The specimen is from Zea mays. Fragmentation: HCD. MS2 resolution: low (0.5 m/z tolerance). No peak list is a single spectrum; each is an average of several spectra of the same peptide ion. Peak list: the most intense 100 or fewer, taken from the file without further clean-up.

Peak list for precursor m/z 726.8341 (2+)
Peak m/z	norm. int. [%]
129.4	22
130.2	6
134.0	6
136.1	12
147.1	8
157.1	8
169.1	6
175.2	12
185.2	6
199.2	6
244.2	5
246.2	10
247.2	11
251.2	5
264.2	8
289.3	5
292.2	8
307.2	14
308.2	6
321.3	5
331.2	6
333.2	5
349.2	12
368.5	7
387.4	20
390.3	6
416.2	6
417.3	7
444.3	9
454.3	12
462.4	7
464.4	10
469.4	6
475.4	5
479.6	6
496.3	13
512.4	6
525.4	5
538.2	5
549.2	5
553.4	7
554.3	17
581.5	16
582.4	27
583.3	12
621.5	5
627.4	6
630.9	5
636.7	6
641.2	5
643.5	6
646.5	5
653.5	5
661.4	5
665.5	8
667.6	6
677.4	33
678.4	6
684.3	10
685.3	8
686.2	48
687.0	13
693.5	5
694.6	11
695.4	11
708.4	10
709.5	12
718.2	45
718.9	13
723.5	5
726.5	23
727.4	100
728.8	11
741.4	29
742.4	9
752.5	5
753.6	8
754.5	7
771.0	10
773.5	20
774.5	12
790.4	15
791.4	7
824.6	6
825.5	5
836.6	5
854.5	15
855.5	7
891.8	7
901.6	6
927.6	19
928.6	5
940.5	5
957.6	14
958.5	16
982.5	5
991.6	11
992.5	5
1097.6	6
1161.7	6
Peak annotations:
147.1  y1
307.2  y2
454.3  y3
583.3  y4
684.3  y5
741.4  y6
854.5  y7
991.6  y8
496.3  y8(2+)
1161.7  y10
581.5  y10(2+)
292.2  b2
349.2  b3
462.4  b4
331.2  b3-18
444.3  b4-18
582.4  b5-17
695.4  b6-17
982.5  b9-17
264.2  a2
321.3  a3
718.2  precursor-18(2+)
136.1  immonium Y
742.4  y6+i
855.5  y7+i
992.5  y8+i
Assignment: QYGIHLGTEM(ox)C(cam)K, 99%
Modifications: oxidation on M10 and carbamidomethylation on C11 | Theoretical neutral mass: 1451.6537 Da | Matched intensity: 29% | Organism: Zea mays